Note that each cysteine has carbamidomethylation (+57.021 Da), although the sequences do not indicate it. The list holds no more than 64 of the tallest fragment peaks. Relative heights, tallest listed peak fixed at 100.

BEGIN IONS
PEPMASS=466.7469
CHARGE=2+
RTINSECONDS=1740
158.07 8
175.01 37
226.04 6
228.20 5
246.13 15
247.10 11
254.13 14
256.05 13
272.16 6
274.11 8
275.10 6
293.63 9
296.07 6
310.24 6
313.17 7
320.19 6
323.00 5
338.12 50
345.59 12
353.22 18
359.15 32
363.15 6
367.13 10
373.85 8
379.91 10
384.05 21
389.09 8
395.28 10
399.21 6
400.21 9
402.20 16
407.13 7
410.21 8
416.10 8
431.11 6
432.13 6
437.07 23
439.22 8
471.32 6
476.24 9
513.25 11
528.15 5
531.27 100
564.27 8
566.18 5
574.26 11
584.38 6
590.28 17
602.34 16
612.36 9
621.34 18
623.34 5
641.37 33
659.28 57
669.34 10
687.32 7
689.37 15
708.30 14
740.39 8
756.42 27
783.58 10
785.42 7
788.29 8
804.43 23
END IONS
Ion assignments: 531.27: y5, 659.28: y7, 175.01: y1, 359.15: y3, 384.05: b5-H2O, 402.20: b5, 602.34: y6, 246.13: y2 or a3, 256.05: b3-H2O, 574.26: b7, 513.25: y5-H2O, 669.34: b8-H2O, 740.39: b9-H2O, 274.11: b3, 788.29: y8, 158.07: y1-NH3, 687.32: b8, 313.17: b4-H2O, 584.38: y6-H2O, 228.20: y2-H2O
Putative IDs:
- GSEGAATLAR | high
Modifications: none
Calculated monoisotopic mass: 931.4723 Da
Matched intensity: 44%
Backbone bonds with an ion: 7 of 9
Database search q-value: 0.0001
Stretches of unproven order: G1-S2, A6-T7

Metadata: Origin (species): Leishmania donovani. Protein cleavage by trypsin. Which instrument? LTQ Orbitrap Velos. Low-resolution MS/MS; allow 0.5 m/z on fragment masses.